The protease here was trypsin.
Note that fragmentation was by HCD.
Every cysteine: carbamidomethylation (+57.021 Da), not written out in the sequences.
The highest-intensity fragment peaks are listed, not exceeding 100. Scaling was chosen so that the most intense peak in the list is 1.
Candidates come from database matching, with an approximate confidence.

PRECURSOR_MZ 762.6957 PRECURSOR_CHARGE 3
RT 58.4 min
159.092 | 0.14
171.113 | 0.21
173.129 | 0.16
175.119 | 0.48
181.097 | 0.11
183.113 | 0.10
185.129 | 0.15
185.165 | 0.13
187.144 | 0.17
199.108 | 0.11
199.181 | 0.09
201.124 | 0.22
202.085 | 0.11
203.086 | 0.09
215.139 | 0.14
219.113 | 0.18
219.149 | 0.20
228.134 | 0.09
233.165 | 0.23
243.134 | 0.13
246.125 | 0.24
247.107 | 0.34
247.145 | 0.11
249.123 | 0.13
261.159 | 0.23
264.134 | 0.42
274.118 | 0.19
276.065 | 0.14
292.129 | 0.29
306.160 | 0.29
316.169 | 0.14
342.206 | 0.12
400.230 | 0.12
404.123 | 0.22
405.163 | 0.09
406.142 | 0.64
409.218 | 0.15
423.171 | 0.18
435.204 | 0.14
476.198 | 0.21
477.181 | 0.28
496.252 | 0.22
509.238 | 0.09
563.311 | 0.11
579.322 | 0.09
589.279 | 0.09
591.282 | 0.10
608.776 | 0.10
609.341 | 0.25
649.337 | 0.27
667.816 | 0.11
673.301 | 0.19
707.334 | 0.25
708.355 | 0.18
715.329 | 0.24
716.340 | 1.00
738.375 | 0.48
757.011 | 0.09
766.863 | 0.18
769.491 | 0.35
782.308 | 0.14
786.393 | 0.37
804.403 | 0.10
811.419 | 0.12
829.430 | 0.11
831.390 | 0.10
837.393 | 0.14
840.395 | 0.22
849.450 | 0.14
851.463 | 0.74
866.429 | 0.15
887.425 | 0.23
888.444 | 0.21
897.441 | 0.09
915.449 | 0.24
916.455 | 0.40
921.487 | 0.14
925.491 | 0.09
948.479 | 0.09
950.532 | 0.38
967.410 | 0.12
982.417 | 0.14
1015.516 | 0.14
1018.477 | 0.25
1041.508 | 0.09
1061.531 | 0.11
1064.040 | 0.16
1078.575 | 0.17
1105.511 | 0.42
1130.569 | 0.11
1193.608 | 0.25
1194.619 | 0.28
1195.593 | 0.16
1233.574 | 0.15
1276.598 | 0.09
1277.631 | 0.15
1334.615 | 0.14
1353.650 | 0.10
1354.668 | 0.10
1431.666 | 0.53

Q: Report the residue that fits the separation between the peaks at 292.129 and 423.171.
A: The gap comes to 131.042. The residue that fits is methionine (M), residue mass 131.040.

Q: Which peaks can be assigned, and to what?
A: 175.119 [y1 +R]; 306.160 [y2 +M]; 435.204 [y3 +E]; 649.337 [y5 +TI]; 786.393 [y6 +H]; 887.425 [y7 +T]; 1018.477 [y8 +M]; 1105.511 [y9 +S]; 1233.574 [y10 +Q]; 1334.615 [y11 +T]; 667.816 [y11^2]; 1431.666 [y12 +P]; 716.340 [y12^2]; 766.863 [y13^2 +T]; 840.395 [y14^2 +F]; 292.129 [b2 +QY]; 423.171 [b3 +M]; 316.169 [y5-18^2]; 608.776 [y10-17^2]; 707.334 [y12-18^2]; 831.390 [y14-18^2]; 274.118 [b2-18]; 405.163 [b3-18]; 406.142 [b3-17]; 476.198 [b4-18]; 477.181 [b4-17]; 589.279 [b5-18]; 837.393 [b7-18]; 264.134 [a2]; 757.011 [p-17^3]

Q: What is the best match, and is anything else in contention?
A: QYMAIFTPTQSMTHTIEMR
Match confidence: 99%
Other contenders: nothing close
Probably mixed in: GLCDQVIELSAYR (2+), giving 171.113 [b2]; 409.218 [y3]; 496.252 [y4]; 673.301 [b6]; 738.375 [y6]; 851.463 [y7]; 950.532 [y8]; 1193.608 [y10]; 1353.650 [y11]